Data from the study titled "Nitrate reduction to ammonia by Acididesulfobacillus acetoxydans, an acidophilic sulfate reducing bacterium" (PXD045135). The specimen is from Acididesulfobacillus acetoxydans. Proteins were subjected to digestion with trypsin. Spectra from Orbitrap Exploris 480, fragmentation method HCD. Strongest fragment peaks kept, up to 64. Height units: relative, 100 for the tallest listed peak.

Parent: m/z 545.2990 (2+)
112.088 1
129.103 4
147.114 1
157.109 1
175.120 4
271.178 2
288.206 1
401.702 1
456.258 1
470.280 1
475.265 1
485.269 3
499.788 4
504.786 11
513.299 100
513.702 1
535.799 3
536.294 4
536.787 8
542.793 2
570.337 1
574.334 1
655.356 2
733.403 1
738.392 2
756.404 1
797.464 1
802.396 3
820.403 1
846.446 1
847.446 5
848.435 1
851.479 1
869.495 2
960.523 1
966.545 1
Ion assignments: y1 (175.120), y2 (288.206), y8 (820.403), b4 (456.258), b7 (655.356), b8 (802.396), b8²⁺ (401.702), y1-H2O (157.109), y2-NH3 (271.178), y6-CH4SO (570.337), y8-CH4SO (756.404), y9-CH4SO (869.495), b8-CH4SO (738.392), b9-CH4SO (851.479), precursor-CH4SO²⁺ (513.299), precursor-H2O²⁺ (536.294), precursor-NH3²⁺ (536.787), imm R-NH3 (112.088)
Ranking:
- RIGEGAAM[Oxidation]IR | strong
Mods: oxidation on M8
Error: +6.8 ppm
Matched intensity: 75%
From protein: Pyridoxal 5'-phosphate synthase subunit PdxS (pdxS, A0A8S0XAI0)
Protein's organism: Acididesulfobacillus acetoxydans
Observed mass: 1088.583 Da